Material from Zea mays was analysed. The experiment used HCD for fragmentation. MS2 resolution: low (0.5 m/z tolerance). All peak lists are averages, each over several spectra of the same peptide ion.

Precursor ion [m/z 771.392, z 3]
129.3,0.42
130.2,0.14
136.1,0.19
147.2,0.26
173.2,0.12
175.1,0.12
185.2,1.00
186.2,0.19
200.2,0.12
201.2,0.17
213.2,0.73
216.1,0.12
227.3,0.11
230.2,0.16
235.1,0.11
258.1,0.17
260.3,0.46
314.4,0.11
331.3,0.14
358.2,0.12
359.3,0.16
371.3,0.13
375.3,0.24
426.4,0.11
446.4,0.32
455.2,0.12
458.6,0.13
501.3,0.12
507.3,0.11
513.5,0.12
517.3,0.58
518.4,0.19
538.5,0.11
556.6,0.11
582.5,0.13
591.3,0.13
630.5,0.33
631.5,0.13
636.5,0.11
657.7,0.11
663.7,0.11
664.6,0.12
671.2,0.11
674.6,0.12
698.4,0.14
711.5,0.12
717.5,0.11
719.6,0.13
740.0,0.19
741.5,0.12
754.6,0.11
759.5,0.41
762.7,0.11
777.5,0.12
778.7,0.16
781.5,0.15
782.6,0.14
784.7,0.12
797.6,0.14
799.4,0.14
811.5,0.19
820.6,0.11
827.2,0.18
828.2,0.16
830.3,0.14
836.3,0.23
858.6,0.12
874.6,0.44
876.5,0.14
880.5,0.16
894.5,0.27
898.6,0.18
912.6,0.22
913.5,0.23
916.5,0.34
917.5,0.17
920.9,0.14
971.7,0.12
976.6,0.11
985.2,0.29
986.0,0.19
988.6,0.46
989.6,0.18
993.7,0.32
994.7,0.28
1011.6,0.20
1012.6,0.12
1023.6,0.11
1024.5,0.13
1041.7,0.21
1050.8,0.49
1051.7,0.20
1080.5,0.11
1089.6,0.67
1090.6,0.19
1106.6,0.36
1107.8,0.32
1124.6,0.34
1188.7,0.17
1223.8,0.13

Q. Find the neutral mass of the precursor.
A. Neutral mass: 2311.154 Da; formula: (m/z − 1.00728) × 3.

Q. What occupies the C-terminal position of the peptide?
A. Lysine (K).

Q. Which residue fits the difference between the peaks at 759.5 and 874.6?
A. The spacing of 115.1 matches aspartate (D), whose residue mass is 115.0.

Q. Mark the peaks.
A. 147.2 (y1), 260.3 (y2), 375.3 (y3), 446.4 (y4), 517.3 (y5), 630.5 (y6), 759.5 (y7), 874.6 (y8), 988.6 (y9), 1089.6 (y10), 1188.7 (y11), 993.7 (y18^2), 1050.8 (y19^2), 213.2 (b2), 894.5 (b8), 1023.6 (b9), 1124.6 (b10), 1223.8 (b11), 777.5 (b14^2), 898.6 (b16^2), 358.2 (y3-17), 876.5 (b8-18), 185.2 (a2), 1106.6 (b10-18 or y20^2), 518.4 (y5 iso1), 631.5 (y6 iso1), 989.6 (y9 iso1), 1090.6 (y10 iso1)

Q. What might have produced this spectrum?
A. VLISTQHDETVTNDEIAADLK
Est. probability: 99%

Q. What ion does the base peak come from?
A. It is a2 at m/z 185.2: the first 2 residues (VL), charge 1+, minus CO.

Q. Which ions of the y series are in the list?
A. y1, y2, y3, y4, y5, y6, y7, y8, y9, y10, y11, y18 and y19.

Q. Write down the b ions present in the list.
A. b2, b8, b9, b10, b11, b14 and b16.